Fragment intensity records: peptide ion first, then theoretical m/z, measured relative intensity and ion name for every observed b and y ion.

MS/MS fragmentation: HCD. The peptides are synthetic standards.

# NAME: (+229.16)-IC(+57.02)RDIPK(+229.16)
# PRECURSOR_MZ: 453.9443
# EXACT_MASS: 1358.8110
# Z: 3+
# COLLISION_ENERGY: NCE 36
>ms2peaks
> 237.17/19 [y2^2]
> 330.20/10 [b3^2]
> 343.25/12 [b1]
> 376.28/32 [y1]
> 387.71/71 [b4^2]
> 429.27/3 [y5^2]
> 444.25/7 [b5^2]
> 473.33/100 [y2]
> 492.78/3 [b6^2]
> 503.28/11 [b2]
> 509.29/4 [y6^2]
> 586.41/13 [y3]
> 701.44/5 [y4]
> 774.41/7 [b4]
> 887.50/3 [b5]
END

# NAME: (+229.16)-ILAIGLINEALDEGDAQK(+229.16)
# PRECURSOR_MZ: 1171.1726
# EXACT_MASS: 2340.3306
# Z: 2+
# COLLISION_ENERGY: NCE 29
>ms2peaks
> 343.25/47 [b1]
> 376.28/33 [y1]
> 456.34/47 [b2]
> 504.33/16 [y2]
> 527.38/89 [b3]
> 575.37/86 [y3]
> 640.46/100 [b4]
> 690.40/8 [y4]
> 697.48/42 [b5]
> 747.42/31 [y5]
> 810.57/65 [b6]
> 876.46/66 [y6]
> 907.99/3 [y15^2]
> 923.65/64 [b7]
> 991.49/35 [y7]
> 1000.05/3 [y17^2]
> 1037.69/18 [b8]
> 1104.57/28 [y8]
> 1166.73/29 [b9]
> 1175.61/38 [y9]
> 1237.77/23 [b10]
> 1304.65/21 [y10]
> 1350.86/21 [b11]
> 1418.70/64 [y11]
> 1465.88/40 [b12]
> 1531.78/38 [y12]
> 1594.93/15 [b13]
> 1644.86/16 [y13]
> 1651.95/3 [b14]
> 1701.89/83 [y14]
> 1766.97/33 [b15]
> 1814.97/29 [y15]
> 1886.01/23 [y16]
> 1966.07/8 [b17]
> 1999.09/18 [y17]
END

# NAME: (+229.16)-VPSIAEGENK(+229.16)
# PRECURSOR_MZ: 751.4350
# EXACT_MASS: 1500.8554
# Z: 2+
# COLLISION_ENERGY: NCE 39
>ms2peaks
> 329.24/100 [b1]
> 376.28/15 [y1]
> 426.29/2 [b2]
> 490.32/20 [y2]
> 513.32/7 [b3]
> 587.32/5 [y9^2]
> 619.36/6 [y3]
> 626.41/6 [b4]
> 676.38/28 [y4]
> 697.44/5 [b5]
> 805.43/14 [y5]
> 826.49/5 [b6]
> 876.46/20 [y6]
> 883.51/1 [b7]
> 989.55/6 [y7]
> 1012.55/3 [b8]
> 1076.58/6 [y8]
> 1126.59/2 [b9]
> 1173.63/68 [y9]
END

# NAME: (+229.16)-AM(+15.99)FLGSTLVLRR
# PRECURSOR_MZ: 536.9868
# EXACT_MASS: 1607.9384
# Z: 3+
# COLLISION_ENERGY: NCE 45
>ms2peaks
> 175.12/100 [y1]
> 222.66/2 [y3^2]
> 272.19/5 [y4^2]
> 301.21/37 [b1]
> 328.73/8 [y5^2]
> 331.22/4 [y2]
> 379.26/9 [y6^2]
> 422.77/6 [y7^2]
> 444.30/11 [y3]
> 448.24/37 [b2]
> 451.28/6 [y8^2]
> 507.82/7 [y9^2]
> 543.37/13 [y4]
> 581.36/10 [y10^2]
> 595.31/21 [b3]
> 656.46/5 [y5]
> 757.50/3 [y6]
> 765.42/4 [b5]
> 844.54/4 [y7]
> 901.56/9 [y8]
END

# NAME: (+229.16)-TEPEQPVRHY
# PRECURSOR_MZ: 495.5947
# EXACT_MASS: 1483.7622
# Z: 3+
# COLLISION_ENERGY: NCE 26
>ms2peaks
> 182.08/5 [y1]
> 319.14/2 [y2]
> 331.22/2 [b1]
> 336.18/22 [y5^2]
> 400.21/2 [y6^2]
> 460.26/53 [b2]
> 475.24/4 [y3]
> 513.26/6 [y8^2]
> 557.31/8 [b3]
> 574.31/5 [y4]
> 583.82/7 [b8^2]
> 652.35/16 [b9^2]
> 671.36/100 [y5]
> 686.36/58 [b4]
> 799.42/9 [y6]
> 814.41/15 [b5]
> 928.46/1 [y7]
END

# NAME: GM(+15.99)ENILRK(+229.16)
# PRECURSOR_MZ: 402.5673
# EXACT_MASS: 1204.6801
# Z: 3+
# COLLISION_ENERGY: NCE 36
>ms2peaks
> 205.06/9 [b2]
> 266.69/19 [y2^2]
> 323.23/25 [y3^2]
> 376.28/62 [y1]
> 379.78/22 [y4^2]
> 436.80/53 [y5^2]
> 501.32/100 [y6^2]
END

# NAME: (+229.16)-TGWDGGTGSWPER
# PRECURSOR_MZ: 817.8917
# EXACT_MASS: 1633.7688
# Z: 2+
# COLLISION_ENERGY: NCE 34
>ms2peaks
> 175.12/69 [y1]
> 304.16/2 [y2]
> 331.22/32 [b1]
> 366.18/7 [y6^2]
> 388.24/23 [b2]
> 401.21/30 [y3]
> 574.32/14 [b3]
> 587.29/10 [y4]
> 674.33/4 [y5]
> 689.35/94 [b4]
> 731.35/8 [y6]
> 746.37/6 [b5]
> 803.39/10 [b6]
> 832.39/4 [y7]
> 889.42/4 [y8]
> 904.44/8 [b7]
> 946.44/100 [y9]
> 961.46/9 [b8]
> 1048.49/27 [b9]
> 1061.46/14 [y10]
> 1234.57/11 [b10]
> 1247.54/6 [y11]
> 1304.57/16 [y12]
> 1460.66/8 [b12]
END

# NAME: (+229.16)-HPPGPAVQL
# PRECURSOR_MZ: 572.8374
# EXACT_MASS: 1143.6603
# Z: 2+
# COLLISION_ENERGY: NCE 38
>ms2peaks
> 132.10/3 [y1]
> 260.16/6 [y2]
> 309.68/32 [b4^2]
> 358.21/9 [b5^2]
> 367.23/55 [b1]
> 393.73/100 [b6^2]
> 443.26/16 [b7^2]
> 464.28/6 [b2]
> 507.29/6 [b8^2]
> 618.36/16 [b4]
> 681.39/1 [y7]
> 778.45/5 [y8]
> 786.45/10 [b6]
> 885.51/8 [b7]
END

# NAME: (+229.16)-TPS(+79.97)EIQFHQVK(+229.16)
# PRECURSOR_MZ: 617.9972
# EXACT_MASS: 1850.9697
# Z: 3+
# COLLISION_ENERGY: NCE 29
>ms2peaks
> 331.22/31 [b1]
> 370.73/64 [y4^2]
> 376.28/61 [y1]
> 444.27/20 [y5^2]
> 475.34/84 [y2]
> 508.30/11 [y6^2]
> 564.84/20 [y7^2]
> 603.40/100 [y3]
> 625.29/9 [b8^2]
> 629.36/8 [y8^2]
> 689.32/6 [b9^2]
> 724.31/4 [b4]
> 740.46/31 [y4]
> 837.40/8 [b5]
> 887.53/12 [y5]
> 965.45/6 [b6]
> 1112.52/5 [b7]
END

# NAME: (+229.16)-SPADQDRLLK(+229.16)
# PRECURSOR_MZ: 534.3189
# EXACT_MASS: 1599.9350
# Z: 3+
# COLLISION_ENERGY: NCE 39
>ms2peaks
> 245.18/1 [y2^2]
> 317.20/43 [b1]
> 376.28/43 [y1]
> 379.78/56 [y4^2]
> 437.29/3 [y5^2]
> 485.29/16 [b3]
> 489.36/32 [y2]
> 500.26/16 [b7^2]
> 501.32/100 [y6^2]
> 556.80/3 [b8^2]
> 558.83/2 [y7^2]
> 594.35/1 [y8^2]
> 600.32/42 [b4]
> 602.44/16 [y3]
> 613.34/3 [b9^2]
> 642.88/24 [y9^2]
> 728.38/3 [b5]
> 843.40/7 [b6]
END

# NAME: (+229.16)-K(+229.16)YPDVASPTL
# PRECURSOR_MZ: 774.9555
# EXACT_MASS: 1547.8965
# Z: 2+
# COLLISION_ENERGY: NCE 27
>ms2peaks
> 233.15/6 [y2]
> 330.20/72 [y3]
> 417.23/18 [y4]
> 531.32/15 [b5^2]
> 566.84/37 [b6^2]
> 587.34/2 [y6]
> 587.43/7 [b1]
> 610.36/100 [b7^2]
> 658.88/8 [b8^2]
> 709.41/54 [b9^2]
> 750.49/11 [b2]
> 799.42/5 [y8]
> 962.57/6 [b4]
> 1061.64/6 [b5]
> 1132.68/16 [b6]
> 1219.71/38 [b7]
END

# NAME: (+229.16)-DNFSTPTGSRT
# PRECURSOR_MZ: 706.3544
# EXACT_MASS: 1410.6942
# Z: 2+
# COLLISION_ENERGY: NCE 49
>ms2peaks
> 120.07/3 [y1]
> 276.17/7 [y2]
> 345.20/100 [b1]
> 360.19/11 [y7^2]
> 363.20/3 [y3]
> 420.22/10 [y4]
> 459.24/82 [b2]
> 521.27/2 [y5]
> 606.31/35 [b3]
> 618.32/13 [y6]
> 693.34/28 [b4]
> 719.37/2 [y7]
> 794.39/10 [b5]
> 806.40/2 [y8]
> 953.47/1 [y9]
> 1067.51/3 [y10]
END

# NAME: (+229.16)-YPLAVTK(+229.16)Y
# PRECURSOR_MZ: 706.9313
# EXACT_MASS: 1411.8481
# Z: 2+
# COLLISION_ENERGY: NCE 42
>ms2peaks
> 393.23/100 [b1]
> 490.29/14 [b2]
> 539.34/37 [y2]
> 603.37/32 [b3]
> 640.39/70 [y3]
> 674.41/49 [b4]
> 739.46/37 [y4]
> 773.48/21 [b5]
> 810.49/40 [y5]
> 874.52/8 [b6]
> 923.58/15 [y6]
> 1020.63/74 [y7]
END